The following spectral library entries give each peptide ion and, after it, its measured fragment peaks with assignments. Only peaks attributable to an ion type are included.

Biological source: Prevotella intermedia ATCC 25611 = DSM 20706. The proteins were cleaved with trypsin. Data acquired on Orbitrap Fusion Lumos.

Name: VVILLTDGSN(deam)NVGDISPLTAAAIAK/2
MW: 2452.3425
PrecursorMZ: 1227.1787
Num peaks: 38
129.102 51 y1-H2O
171.149 118 a2
199.144 656 b2
199.180 95 int IL-CO
211.144 61 int PL
213.160 88 int VI
218.150 168 y2
227.175 261 int IL
294.181 64 int PLT-H2O
312.194 41 int PLT
312.228 999 b3
326.244 317 int VIL
328.222 57 int LLT
331.234 113 y3
340.260 103 int ILL
397.317 200 a4
402.271 141 y4
425.312 528 b4
439.328 148 int VILL
454.266 83 int PLTAA
473.308 226 y5
525.303 131 int PLTAAA
538.397 122 b5
544.344 141 y6
621.435 76 b6-H2O
645.393 184 y7
855.529 521 y9
942.562 457 y10
1055.645 185 y11
1170.671 90 y12
1326.761 168 y14
1440.804 174 y15
1555.832 189 y16
1642.868 77 y17
1682.845 50 y18-NH3
1699.883 166 y18
1814.907 95 y19
1915.956 118 y20
Confidence: 0.95
Also possible: VVILLTDGSNN(deam)VGDISPLTAAAIAK - 0.05